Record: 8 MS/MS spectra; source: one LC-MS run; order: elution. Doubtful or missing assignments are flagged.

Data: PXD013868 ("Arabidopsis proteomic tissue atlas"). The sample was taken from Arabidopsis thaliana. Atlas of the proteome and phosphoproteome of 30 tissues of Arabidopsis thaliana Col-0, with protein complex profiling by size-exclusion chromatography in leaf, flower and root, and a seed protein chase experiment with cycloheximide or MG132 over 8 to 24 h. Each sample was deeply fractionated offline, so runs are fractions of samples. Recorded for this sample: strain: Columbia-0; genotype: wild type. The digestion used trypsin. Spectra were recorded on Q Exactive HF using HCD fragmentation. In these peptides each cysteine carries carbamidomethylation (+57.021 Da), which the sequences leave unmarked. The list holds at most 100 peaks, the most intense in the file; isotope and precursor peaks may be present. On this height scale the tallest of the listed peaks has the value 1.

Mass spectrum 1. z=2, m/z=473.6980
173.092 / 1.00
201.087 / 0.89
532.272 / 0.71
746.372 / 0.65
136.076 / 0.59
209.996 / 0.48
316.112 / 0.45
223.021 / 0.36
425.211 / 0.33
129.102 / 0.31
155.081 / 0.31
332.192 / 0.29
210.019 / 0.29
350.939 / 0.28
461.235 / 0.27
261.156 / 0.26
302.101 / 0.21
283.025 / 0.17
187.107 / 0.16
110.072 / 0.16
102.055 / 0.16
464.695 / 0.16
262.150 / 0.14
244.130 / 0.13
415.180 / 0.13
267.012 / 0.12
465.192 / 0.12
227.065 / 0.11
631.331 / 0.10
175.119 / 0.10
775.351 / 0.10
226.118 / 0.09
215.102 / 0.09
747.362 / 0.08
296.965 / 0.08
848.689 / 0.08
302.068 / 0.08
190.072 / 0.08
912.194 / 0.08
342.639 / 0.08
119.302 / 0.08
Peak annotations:
- 175.119: y1
- 262.150: y2
- 425.211: y3
- 227.065: b2-NH3
- 464.695: p-H2O²⁺
- 136.076: Imm-Y
Leading candidate: QDDYYSR
Confidence in the match: 0.35

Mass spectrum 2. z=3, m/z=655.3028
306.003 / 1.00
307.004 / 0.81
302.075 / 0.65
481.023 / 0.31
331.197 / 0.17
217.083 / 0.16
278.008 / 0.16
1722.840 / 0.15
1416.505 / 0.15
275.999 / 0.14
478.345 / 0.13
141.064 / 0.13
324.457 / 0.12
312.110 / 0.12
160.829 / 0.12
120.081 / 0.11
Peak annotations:
- 331.197: y3
- 217.083: b2
Leading candidate: TDTDDEKDEVEVEKPSK
Confidence in the match: 0.60

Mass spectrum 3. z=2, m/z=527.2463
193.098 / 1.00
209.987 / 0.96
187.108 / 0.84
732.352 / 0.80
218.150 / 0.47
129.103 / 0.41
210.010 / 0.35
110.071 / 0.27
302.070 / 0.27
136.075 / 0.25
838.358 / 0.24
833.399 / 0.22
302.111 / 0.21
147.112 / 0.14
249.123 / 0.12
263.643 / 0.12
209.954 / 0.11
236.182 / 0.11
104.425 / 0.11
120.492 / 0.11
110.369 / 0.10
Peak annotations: no assignments
Leading candidate: no peptide assigned

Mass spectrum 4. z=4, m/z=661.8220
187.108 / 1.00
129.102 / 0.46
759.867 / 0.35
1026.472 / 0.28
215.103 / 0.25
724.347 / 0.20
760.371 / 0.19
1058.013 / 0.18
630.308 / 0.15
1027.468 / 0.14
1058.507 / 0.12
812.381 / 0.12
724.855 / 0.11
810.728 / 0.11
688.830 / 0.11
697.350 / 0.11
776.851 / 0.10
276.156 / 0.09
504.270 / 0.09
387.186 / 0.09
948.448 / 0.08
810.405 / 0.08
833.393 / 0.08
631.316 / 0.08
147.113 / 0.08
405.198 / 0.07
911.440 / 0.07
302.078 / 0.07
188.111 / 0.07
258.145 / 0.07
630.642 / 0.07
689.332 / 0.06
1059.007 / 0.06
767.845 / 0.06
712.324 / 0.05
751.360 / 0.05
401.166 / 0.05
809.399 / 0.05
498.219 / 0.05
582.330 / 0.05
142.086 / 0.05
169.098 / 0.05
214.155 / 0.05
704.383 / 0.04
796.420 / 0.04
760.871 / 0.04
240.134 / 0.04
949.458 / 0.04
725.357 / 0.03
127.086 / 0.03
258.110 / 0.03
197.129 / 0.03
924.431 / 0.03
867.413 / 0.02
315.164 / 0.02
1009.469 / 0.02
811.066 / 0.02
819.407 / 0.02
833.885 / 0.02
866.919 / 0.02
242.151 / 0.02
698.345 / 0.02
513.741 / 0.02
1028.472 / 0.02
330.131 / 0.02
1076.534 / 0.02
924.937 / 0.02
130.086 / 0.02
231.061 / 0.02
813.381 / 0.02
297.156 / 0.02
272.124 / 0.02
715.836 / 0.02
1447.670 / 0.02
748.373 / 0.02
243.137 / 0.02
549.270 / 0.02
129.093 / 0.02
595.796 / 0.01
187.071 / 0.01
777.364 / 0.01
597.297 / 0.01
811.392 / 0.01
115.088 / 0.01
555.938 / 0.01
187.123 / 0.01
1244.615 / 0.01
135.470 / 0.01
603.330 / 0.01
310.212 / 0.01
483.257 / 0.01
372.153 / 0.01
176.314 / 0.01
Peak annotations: no assignments
Leading candidate: unknown

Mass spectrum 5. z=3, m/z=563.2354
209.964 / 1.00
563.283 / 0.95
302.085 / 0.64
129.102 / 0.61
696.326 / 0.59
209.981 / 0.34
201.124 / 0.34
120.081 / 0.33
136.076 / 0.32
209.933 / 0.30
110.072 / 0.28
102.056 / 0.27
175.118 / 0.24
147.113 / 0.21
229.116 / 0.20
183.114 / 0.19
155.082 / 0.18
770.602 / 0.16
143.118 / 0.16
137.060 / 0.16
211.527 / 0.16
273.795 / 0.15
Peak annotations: no assignments
Leading candidate: no reliable match

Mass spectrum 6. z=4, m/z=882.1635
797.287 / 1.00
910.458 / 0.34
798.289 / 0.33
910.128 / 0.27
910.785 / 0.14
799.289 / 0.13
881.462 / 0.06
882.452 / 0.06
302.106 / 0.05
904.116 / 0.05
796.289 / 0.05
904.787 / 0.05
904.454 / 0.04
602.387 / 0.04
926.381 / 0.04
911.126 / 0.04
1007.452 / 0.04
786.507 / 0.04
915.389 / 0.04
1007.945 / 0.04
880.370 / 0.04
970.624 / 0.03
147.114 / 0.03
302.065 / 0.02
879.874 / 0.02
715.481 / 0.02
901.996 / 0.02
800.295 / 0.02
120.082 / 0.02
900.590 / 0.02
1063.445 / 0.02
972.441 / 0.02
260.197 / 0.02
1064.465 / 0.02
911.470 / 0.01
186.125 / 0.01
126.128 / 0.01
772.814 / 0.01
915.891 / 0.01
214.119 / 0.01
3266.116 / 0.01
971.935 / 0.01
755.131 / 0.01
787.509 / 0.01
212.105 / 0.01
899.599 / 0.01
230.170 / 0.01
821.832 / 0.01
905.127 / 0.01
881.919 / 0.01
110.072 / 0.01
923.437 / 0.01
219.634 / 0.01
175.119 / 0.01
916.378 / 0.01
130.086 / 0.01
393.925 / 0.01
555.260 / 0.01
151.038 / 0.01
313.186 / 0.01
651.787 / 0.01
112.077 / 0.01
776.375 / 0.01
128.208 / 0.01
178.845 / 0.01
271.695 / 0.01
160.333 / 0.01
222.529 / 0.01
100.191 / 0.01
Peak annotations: no assignments
Leading candidate: unassigned

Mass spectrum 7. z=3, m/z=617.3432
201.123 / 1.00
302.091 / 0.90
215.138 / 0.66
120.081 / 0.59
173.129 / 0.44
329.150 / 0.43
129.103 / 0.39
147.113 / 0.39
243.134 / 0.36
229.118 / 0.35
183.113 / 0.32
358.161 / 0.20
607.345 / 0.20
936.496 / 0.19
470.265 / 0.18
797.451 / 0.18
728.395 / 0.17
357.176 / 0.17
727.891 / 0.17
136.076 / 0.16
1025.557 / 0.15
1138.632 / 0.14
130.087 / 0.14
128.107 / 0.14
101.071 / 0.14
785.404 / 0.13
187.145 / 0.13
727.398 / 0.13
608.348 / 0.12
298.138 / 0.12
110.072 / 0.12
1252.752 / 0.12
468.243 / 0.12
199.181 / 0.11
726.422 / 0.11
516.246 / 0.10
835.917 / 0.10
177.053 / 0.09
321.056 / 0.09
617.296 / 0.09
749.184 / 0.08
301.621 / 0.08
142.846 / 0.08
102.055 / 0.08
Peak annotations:
- 147.113: y1
- 187.145: y3²⁺
- 726.422: y6
- 797.451: y7
- 1025.557: y9
- 1138.632: y10
- 243.134: b2
- 358.161: b3
- 129.103: y1-H2O
- 130.087: y1-NH3
- 215.138: a2
- 357.176: internal-DLQ
- 470.265: internal-DLQL
- 101.071: Imm-Q
- 102.055: Imm-E
- 110.072: Imm-H
Leading candidate: LEDLQLLDIAHESLLK
Confidence in the match: 0.90
Bond coverage: 8 of 15

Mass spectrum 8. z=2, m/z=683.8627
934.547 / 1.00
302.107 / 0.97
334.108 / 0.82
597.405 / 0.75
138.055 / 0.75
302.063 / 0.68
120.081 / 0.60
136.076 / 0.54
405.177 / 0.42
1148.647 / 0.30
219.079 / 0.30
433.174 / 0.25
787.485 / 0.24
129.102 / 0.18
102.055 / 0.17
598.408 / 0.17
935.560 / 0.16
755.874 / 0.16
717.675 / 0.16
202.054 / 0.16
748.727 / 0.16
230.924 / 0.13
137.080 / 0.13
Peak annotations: no assignments
Leading candidate: no peptide assigned